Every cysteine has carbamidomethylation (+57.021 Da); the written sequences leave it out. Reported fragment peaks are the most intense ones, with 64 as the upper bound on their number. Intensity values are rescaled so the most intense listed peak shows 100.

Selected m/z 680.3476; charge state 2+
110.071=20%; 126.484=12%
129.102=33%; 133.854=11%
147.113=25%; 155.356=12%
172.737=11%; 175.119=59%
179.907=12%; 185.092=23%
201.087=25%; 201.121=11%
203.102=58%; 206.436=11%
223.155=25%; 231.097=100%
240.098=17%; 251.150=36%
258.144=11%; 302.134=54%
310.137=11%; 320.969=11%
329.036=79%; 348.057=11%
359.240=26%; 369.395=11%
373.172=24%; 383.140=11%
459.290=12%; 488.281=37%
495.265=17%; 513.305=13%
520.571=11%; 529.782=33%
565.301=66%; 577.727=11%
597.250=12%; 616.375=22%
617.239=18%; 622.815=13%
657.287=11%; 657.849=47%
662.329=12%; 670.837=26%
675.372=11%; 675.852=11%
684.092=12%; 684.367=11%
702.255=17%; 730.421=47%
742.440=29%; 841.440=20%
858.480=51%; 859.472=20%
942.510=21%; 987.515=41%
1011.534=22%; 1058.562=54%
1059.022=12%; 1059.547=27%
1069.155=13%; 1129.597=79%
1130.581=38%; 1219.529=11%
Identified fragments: y1 = 175.12, internal-EA = 201.09, a2 = 203.10, b2 = 231.10, internal-KE = 258.14, b3 = 302.13, y3 = 359.24, b4 = 373.17, y4 = 488.28, y9^2+ = 529.78, y10^2+ = 565.30, y5 = 616.38, y6 = 730.42, y7-NH3 = 841.44, y7 = 858.48, y8 = 987.52, y9 = 1058.56, y10 = 1129.60
Proposed sequence: TEAAEQNKEAIR
Estimated probability: 99%
Formula: C55H94N18O22; Monoisotopic mass: 1358.6790 Da; Organism: Homo sapiens; Observed mass: 1358.681 Da; Residues whose order the peaks leave open: T1-E2, A10-I11

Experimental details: The sample was obtained from Homo sapiens. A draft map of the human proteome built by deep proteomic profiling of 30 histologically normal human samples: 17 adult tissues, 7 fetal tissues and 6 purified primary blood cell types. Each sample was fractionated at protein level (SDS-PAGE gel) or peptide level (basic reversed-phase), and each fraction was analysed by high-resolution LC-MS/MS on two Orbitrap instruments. Recorded for this sample: clinical group: histologically normal; time: adult; material: spinal cord; extract: basic reversed-phase peptide fractionation; method: basic reversed-phase fractionation, LTQ Orbitrap Elite; fraction: 18. Precursor fragmentation: HCD.